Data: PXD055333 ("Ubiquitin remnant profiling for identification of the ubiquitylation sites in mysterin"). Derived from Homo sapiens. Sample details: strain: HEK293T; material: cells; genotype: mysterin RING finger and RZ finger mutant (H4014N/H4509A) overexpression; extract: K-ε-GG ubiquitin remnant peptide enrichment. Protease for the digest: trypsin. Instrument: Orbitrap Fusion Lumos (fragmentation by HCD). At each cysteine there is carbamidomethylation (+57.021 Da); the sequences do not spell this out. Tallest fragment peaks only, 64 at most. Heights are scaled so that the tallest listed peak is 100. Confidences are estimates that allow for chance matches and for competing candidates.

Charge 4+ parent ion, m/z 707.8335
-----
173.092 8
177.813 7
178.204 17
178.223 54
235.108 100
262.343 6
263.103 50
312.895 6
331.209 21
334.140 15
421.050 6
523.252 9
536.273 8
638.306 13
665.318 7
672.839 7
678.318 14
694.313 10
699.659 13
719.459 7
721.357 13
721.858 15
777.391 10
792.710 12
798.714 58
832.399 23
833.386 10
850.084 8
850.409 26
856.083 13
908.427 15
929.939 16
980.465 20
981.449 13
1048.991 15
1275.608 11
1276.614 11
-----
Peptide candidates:
1) DFATPSLHTSDQSPGK(gg)HMVTMDGVR 0.99
Theoretical neutral mass: 2827.3018 Da; Mass error: +1.1 ppm; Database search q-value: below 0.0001; Protein's organism: Homo sapiens; Order taken from the database: D1-F2, P5-L7, S10-S13, G15-K16, T20-D22, G23-R25
Peak annotations:
173.092 AT internal
235.108 a2+
263.103 b2+
331.209 y3+
334.140 b3+
523.252 y9++
665.318 PGK(gg)HM internal
672.839 y11++
678.318 y6+
694.313 b13++
699.659 y18+++
721.357 y12++
721.858 y12++ M+1
777.391 y7+
798.714 y21+++
832.399 y22+++
833.386 b22+++
856.083 y23+++
908.427 y8+
929.939 y16++
980.465 y17++
1048.991 y18++